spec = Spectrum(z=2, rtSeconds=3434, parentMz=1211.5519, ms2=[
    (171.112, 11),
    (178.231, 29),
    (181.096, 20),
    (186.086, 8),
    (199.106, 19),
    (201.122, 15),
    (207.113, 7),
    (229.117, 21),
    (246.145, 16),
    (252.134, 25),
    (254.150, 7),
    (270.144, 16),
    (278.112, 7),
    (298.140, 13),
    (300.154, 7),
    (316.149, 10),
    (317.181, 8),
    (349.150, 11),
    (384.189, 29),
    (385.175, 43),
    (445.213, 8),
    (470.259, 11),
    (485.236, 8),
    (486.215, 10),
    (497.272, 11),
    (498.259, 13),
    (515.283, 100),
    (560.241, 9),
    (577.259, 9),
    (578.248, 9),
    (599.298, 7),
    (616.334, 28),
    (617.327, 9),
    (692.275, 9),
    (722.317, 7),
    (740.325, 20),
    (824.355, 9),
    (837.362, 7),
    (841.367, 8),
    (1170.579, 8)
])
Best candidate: DISFNYTSTDTADFVETPTANI
Confidence: 90%
Competing matches: none close
Modifications: none; Calculated monoisotopic mass: 2421.0860 Da; Mass error: +1.3 ppm; Explained intensity: 75%; Backbone bonds with an ion: 9 of 21
Labelled peaks:
246.145	y2
317.181	y3
515.283	y5
616.334	y6
229.117	b2
316.149	b3
577.259	b5
740.325	b6
841.367	b7
300.154	y3-NH3
497.272	y5-H2O
498.259	y5-NH3
599.298	y6-NH3
298.140	b3-H2O
445.213	b4-H2O
560.241	b5-NH3
722.317	b6-H2O
824.355	b7-NH3
201.122	a2
171.112	internal TP-CO
181.096	internal TP-H2O
186.086	internal AN
199.106	internal TP
252.134	internal PTA-H2O
270.144	internal PTA
278.112	internal NY
349.150	internal SFN
384.189	internal PTAN

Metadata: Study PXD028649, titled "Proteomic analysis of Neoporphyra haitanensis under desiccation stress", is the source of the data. In terms of species, the sample is from Pyropia haitanensis. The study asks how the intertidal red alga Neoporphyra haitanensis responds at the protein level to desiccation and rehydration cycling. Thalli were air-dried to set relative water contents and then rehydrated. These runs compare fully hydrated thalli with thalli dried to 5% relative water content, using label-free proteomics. Sample details: material: thalli; treatment: desiccation to 5% relative water content. Protein cleavage by trypsin. Spectra were acquired by HCD fragmentation; the instrument was Orbitrap Fusion Lumos.